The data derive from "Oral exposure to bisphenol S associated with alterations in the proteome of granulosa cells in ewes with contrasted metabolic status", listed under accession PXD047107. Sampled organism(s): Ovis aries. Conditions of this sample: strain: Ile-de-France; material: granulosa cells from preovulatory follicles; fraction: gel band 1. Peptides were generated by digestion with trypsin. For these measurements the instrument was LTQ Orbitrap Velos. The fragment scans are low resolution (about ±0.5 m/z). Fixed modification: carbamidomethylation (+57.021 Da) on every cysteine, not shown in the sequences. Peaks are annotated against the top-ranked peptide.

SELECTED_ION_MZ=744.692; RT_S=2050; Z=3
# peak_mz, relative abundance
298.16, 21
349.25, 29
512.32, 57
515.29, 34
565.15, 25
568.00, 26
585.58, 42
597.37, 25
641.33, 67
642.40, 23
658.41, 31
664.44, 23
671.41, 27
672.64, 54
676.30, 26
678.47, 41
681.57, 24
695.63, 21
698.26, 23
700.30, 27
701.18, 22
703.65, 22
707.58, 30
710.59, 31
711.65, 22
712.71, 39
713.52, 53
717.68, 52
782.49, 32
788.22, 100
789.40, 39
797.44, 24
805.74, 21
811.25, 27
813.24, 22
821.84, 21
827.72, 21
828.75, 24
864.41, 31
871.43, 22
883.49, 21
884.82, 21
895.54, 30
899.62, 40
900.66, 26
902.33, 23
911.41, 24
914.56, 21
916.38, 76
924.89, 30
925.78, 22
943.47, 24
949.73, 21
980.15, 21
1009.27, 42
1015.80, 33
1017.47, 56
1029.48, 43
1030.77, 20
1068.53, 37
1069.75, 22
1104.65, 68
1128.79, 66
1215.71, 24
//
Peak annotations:
* 349.25 = y_2
* 512.32 = y_3
* 641.33 = y_4
* 788.22 = y_5
* 916.38 = y_6
* 1017.47 = y_7
* 1104.65 = y_8
* 703.65 = y_11++
* 1009.27 = y_16++
* 585.58 = b_5
* 827.72 = b_7
* 914.56 = b_8
* 1029.48 = b_9
* 515.29 = b_9++
* 1128.79 = b_10
* 565.15 = b_10++
* 1215.71 = b_11
* 681.57 = b_6-NH3
* 642.40 = y_4 M+1
* 789.40 = y_5 M+1
Plausible peptides:
1. SKIQKLESDVSTQM(ox)EYCR(me) (0.50)
2. SKIQKLESDVSTQM(ox)E(me)YCR (0.35)
The fragments leave the site open.